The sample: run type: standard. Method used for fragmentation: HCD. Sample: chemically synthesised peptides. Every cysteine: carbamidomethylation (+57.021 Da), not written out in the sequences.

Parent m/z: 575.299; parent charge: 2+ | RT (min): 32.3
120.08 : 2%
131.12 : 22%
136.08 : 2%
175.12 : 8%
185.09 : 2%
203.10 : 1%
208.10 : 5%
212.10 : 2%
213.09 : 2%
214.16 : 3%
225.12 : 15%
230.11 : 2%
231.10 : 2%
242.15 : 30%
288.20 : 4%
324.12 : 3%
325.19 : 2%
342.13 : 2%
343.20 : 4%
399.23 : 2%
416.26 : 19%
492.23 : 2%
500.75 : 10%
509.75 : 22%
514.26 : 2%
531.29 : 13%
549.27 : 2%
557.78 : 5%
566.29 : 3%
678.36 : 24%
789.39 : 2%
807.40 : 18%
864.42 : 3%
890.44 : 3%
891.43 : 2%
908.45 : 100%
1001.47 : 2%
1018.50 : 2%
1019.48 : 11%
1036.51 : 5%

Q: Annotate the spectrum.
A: 175.12: y(1) | 288.20: y(2) | 416.26: y(3) | 531.29: y(4) | 678.36: y(5) | 807.40: y(6) | 908.45: y(7) | 1036.51: y(8) | 242.15: b(2) | 343.20: b(3) | 399.23: y(3)-NH3 | 514.26: y(4)-NH3 | 789.39: y(6)-H2O | 890.44: y(7)-H2O | 891.43: y(7)-NH3 | 1018.50: y(8)-H2O | 1019.48: y(8)-NH3 | 509.75: y(8)-H2O++ | 225.12: b(2)-NH3 | 325.19: b(3)-H2O | 214.16: a(2) | 566.29: precursor-H2O++ | 203.10: internal-TE-CO | 212.10: internal-QT-H2O | 213.09: internal-TE-H2O | 230.11: internal-QT | 231.10: internal-TE | 120.08: immonium F

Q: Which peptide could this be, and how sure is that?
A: IQTEFDQLR, probability 0.99

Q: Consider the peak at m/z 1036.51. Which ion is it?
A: The ion y(8) gives the peak at m/z 1036.51; it corresponds to the last 8 residues (QTEFDQLR), charge 1+.

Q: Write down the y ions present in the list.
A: y1, y2, y3, y4, y5, y6, y7 and y8.